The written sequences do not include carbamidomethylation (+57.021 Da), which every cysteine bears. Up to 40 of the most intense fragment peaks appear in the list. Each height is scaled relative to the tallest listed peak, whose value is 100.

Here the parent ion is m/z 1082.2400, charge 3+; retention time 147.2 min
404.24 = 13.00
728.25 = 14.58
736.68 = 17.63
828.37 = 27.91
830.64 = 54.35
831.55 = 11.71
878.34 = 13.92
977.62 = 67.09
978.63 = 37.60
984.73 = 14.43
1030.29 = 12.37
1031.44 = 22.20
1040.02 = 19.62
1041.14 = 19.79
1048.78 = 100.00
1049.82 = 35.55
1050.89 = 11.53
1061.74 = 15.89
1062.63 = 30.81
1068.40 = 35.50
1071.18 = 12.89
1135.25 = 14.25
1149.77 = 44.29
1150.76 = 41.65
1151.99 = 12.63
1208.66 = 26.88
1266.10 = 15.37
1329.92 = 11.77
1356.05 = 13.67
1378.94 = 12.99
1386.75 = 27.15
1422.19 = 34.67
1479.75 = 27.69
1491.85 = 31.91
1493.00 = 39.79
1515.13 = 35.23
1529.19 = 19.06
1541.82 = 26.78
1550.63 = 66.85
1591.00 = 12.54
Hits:
1) LSGIEVNRK(+43.01)MLADLAVNDLTAFNQLADAAK (confidence 35%)
Peaks accounted for: 404.24 (y4+) | 828.37 (b15++) | 830.64 (y8+) | 977.62 (y9+) | 978.63 (y9+ isotope) | 1048.78 (y10+ or b19++) | 1149.77 (y11+) | 1356.05 (b12+) | 1491.85 (y14+) | 1591.00 (y15+)

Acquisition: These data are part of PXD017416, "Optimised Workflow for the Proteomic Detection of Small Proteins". The sample material stems from Bacillus subtilis subsp. subtilis str. 168. Sample conditions: strain: 168 trp+; material: cells; extract: Lys-C digest; method: LTQ Orbitrap Elite, CID. Peptide fragmentation: CID. Fragment tolerance: 0.5 m/z.